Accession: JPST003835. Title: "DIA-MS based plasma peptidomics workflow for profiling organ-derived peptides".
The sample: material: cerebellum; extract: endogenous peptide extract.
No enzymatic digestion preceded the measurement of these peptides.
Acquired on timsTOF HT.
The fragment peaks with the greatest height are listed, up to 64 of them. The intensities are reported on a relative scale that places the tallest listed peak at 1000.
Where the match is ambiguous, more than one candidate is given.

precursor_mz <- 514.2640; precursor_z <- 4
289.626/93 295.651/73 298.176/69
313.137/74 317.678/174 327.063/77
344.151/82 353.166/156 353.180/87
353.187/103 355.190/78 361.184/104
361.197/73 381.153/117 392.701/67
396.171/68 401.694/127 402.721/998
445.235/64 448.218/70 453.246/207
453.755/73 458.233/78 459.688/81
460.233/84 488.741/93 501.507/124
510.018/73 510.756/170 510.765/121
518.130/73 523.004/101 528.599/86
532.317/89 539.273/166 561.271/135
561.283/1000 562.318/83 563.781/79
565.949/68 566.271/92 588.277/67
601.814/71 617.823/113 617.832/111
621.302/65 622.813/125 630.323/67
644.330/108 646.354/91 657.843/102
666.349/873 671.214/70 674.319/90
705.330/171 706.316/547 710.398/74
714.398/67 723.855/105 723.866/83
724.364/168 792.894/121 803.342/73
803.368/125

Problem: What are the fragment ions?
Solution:
- 344.151: y3-NH3
- 353.166: b6-H2O++
- 361.184: y3
- 381.153: internal QHD
- 401.694: b7-H2O++
- 402.721: y7++
- 448.218: y4
- 453.246: b4-H2O
- 458.233: b8-H2O++
- 460.233: y8++
- 510.756: y9++
- 528.599: y14+++
- 561.283: y10++
- 617.823: y11++
- 657.843: y12-NH3++
- 666.349: y12++
- 674.319: y6-NH3
- 705.330: b6-H2O
- 706.316: b6-NH3
- 723.866: y13++
- 803.368: b7-NH3

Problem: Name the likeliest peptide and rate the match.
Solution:
#1 QTIQHDPLTTDLRSSADR, 99%

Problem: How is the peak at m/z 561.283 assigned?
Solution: The identity of the m/z 561.283 peak is y10++: the last 10 residues (TTDLRSSADR), charge 2+.

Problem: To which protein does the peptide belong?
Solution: CXXC-type zinc finger protein 1 (Cxxc1, Q9CWW7), residues 643 to 660.

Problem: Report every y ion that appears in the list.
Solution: y3, y4, y7, y8, y9, y10, y11, y12, y13 and y14.

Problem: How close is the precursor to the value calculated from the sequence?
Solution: Error +3.9 ppm vs. calculated m/z 514.2620.